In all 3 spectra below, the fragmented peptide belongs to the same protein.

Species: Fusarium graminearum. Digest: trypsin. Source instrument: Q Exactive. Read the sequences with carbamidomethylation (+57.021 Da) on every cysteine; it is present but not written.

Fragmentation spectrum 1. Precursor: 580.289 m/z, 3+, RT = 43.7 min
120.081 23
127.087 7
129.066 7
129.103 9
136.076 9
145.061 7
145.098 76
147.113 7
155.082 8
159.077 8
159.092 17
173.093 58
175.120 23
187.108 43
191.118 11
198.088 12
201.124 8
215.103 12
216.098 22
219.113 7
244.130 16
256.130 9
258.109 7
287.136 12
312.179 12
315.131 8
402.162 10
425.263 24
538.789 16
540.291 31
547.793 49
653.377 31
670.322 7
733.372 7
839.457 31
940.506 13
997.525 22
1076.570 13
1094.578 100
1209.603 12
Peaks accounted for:
y1 +R	175.120
y2 +H	312.179
y3 +I	425.263
y4 +D	540.291
y5 +L	653.377
y6 +W	839.457
y7 +T	940.506
y8 +G	997.525
y9 +P	1094.578
y9^2	547.793
y10 +D	1209.603
b2 +TA	173.093
b3 +A	244.130
y9-18	1076.570
y9-18^2	538.789
b2-18	155.082
a2	145.098
internal-GA	129.066
internal-SG	145.061
internal-AS	159.077
internal-ASG-18	198.088
internal-ASG	216.098
internal-PGT	256.130
internal-AAD	258.109
internal-AASG	287.136
internal-GAAD	315.131
internal-PGTWLD	670.322
imm W	159.092
Possible identities: {"TAASGAADPGTWLDIHR": "99%"}

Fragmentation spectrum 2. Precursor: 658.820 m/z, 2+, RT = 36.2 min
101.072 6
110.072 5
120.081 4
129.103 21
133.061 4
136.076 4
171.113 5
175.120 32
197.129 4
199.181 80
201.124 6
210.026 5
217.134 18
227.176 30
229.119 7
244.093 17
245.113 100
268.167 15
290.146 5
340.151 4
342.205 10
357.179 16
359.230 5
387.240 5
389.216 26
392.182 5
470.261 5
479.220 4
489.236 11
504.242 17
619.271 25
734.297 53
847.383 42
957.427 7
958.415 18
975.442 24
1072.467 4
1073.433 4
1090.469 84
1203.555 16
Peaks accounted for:
y1 +R	175.120
y2 +D	290.146
y3 +V	389.216
y4 +D	504.242
y5 +D	619.271
y6 +D	734.297
y7 +L	847.383
y8 +Q	975.442
y9 +D	1090.469
y10 +L	1203.555
b2 +IL	227.176
b3 +D	342.205
b4 +Q	470.261
y8-18	957.427
y8-17	958.415
y8-18^2	479.220
y9-18	1072.467
y9-17	1073.433
a2	199.181
internal-LD-28	201.124
internal-LD	229.119
internal-DQ	244.093
internal-LDQ	357.179
imm Q	101.072
Possible identities: {"ILDQLDDDVDR": "99%"}

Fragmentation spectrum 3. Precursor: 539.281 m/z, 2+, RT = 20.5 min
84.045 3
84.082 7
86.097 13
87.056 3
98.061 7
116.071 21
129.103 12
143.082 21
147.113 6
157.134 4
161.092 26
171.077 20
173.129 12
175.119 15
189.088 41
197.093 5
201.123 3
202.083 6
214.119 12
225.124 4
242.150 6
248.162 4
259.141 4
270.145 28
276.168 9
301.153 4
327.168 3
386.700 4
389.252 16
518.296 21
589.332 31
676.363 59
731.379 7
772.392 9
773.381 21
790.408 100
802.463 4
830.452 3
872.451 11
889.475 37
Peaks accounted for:
y1 +R	175.119
y2 +T	276.168
y3 +L	389.252
y4 +E	518.296
y5 +A	589.332
y6 +S	676.363
y7 +N	790.408
y8 +V	889.475
b2 +ST	189.088
y2-17	259.141
y7-18	772.392
y7-17	773.381
y7-18^2	386.700
y8-17	872.451
b2-18	171.077
b3-18	270.145
a2	161.092
internal-TV-28	173.129
internal-TV	201.123
internal-NS	202.083
internal-VN	214.119
internal-VNS	301.153
imm E-18	84.045
imm L/I	86.097
imm N	87.056
Possible identities: {"STVNSAELTR": "99%"}

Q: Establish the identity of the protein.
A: Uncharacterized protein (FUG_LOCUS103817, A0A2H3FID8, Gibberella zeae).

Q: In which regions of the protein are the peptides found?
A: STVNSAELTR (73-82), TAASGAADPGTWLDIHR (133-149), ILDQLDDDVDR (336-346).

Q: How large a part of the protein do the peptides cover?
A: 38 of 361 residues, which is 11%.